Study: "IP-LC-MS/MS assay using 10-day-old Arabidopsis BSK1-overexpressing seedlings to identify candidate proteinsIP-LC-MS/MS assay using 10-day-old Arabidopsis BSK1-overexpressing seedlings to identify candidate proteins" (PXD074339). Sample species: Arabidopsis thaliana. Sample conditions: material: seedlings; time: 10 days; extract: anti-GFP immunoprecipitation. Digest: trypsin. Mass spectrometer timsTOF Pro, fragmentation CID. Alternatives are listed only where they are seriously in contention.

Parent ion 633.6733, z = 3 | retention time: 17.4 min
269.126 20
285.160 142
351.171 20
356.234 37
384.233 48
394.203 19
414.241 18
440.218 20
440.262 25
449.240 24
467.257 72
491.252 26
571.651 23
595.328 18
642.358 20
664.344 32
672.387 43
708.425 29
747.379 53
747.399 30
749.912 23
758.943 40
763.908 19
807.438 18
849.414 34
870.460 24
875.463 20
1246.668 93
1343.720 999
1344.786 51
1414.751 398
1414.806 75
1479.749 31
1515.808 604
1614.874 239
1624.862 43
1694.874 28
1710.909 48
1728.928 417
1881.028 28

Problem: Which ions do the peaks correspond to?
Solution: 747.38 -> y6; 595.33 -> y11++; 1246.67 -> y12 +G; 1343.72 -> y13 +P; 1414.75 -> y14 +A; 1515.81 -> y15 +T; 1614.87 -> y16 +V; 1728.93 -> y17 +N; 285.16 -> b3 +AVN; 384.23 -> b4 +V; 1710.91 -> y17-H2O; 356.23 -> a4; 269.13 -> PGGG internal; 414.24 -> VNVT internal

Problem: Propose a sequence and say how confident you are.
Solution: AVNVTAPGGGSLKKENNSR, 99%

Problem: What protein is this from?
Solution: Cold shock protein 1 (CSP1, O65639), residues 71 to 89 (shared; other genes: 4).

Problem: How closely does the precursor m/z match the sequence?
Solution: Compared with the calculated m/z (633.6729), the error amounts to +0.6 ppm.

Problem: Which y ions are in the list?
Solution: y6, y11, y12, y13, y14, y15, y16 and y17.

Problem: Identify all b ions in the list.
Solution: b3 and b4.